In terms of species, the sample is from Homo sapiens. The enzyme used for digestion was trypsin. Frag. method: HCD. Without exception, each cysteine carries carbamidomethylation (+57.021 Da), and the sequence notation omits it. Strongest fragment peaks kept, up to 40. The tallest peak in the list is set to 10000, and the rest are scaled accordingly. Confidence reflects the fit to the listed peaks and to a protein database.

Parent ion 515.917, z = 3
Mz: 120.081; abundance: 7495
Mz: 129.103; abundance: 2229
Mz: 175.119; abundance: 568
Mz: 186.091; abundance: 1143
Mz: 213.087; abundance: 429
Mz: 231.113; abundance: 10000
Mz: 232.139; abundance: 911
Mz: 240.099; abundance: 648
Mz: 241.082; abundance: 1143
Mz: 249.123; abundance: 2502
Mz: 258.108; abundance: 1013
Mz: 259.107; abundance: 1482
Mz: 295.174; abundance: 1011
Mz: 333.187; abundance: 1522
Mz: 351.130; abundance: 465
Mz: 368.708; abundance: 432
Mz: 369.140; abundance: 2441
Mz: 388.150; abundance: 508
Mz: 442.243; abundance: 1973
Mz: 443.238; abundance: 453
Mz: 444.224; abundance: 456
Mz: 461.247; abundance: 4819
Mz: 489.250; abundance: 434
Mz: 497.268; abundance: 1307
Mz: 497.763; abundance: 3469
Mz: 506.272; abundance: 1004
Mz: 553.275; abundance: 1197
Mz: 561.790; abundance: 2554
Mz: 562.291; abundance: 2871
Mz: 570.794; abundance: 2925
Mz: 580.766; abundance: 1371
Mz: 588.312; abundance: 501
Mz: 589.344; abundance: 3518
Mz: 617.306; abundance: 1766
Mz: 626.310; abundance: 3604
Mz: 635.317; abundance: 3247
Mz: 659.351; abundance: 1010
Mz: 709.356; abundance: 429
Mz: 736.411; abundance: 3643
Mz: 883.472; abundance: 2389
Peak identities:
immonium F: 120.081
y1: 175.119
y2: 232.139
internal-EQ-18: 240.099
a2: 249.123
internal-EQ: 258.108
b2-18: 259.107
y5^2: 295.174
y3: 333.187
y6^2: 368.708
b3-18: 388.150
y7^2: 442.243
y4-18: 443.238
y4-17: 444.224
y4: 461.247
y8-18^2: 497.268
y8-17^2: 497.763
y8^2: 506.272
y9-18^2: 561.790
y9-18^2 13C: 562.291
y9^2: 570.794
y5: 589.344
y10-18^2: 626.310
y10^2: 635.317
y6: 736.411
y7: 883.472
Proposed sequence: EFEEQFFKQTGR [0.99]
Modified residues: none | Formula: C70H100N18O22 | Calculated monoisotopic mass: 1544.7260 Da | Explained intensity: 70% | From protein: Protein FAM13C (FAM13C, Q8NE31) | Protein positions: 534-545 | Taxon: Homo sapiens | Observed mass: 1544.729 Da | Order taken from the database: E1-F2